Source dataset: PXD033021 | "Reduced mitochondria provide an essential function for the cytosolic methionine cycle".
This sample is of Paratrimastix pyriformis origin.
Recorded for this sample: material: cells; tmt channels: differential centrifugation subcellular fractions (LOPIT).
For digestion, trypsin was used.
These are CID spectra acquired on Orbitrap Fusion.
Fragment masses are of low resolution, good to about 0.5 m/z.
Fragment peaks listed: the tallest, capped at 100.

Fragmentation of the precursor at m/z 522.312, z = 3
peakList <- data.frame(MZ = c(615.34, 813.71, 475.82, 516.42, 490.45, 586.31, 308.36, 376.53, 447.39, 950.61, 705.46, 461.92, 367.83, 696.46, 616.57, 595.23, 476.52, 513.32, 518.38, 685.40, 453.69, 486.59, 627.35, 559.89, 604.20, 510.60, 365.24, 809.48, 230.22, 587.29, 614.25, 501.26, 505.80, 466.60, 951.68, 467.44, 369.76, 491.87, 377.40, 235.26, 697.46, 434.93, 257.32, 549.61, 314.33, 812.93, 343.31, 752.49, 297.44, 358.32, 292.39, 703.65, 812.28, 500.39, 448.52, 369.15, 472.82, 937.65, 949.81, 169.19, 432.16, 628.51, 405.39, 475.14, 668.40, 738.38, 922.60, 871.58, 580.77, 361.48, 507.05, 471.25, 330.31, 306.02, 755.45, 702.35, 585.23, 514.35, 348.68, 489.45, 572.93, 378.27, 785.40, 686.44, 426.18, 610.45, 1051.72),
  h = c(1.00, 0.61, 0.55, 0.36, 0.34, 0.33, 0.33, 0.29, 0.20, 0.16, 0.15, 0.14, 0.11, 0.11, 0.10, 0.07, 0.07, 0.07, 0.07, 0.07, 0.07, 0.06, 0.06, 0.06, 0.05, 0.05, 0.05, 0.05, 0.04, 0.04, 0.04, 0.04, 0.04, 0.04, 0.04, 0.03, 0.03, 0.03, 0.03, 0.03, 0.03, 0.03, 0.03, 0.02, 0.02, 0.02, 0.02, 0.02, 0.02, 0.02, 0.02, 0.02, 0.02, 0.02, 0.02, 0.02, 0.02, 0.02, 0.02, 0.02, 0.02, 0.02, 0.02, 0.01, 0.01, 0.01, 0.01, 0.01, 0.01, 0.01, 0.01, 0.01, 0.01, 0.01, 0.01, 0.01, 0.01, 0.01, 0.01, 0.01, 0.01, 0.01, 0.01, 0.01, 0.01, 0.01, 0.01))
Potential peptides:
- [TMT6plex]-QLDVQHPAAK[TMT6plex]: secure, 99%
Mods: a TMT 6/10/11-plex tag on the N-terminus and a TMT 6/10/11-plex tag on K10 | Molecular formula: C64[13C]8H119N17[15N]2O19 | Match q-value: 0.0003 | Protein match: T-complex protein 1 subunit alpha (PAPYR_5916, A0ABQ8UGI0) | Organism: Paratrimastix pyriformis | Order not fixed by the main ion series: Q1-D3, A9-K10
Ions assigned: 447.39 (y2), 518.38 (y3), 615.34 (y4), 308.36 (y4++), 752.49 (y5), 490.45 (y7++), 586.31 (b3), 685.40 (b4), 813.71 (b5), 950.61 (b6), 475.82 (b6++), 559.89 (b8++), 376.53 (y1 or y5++), 516.42 (precursor-H2O+++), 448.52 (y2 isotope), 587.29 (b3 isotope), 686.44 (b4 isotope), 951.68 (b6 isotope)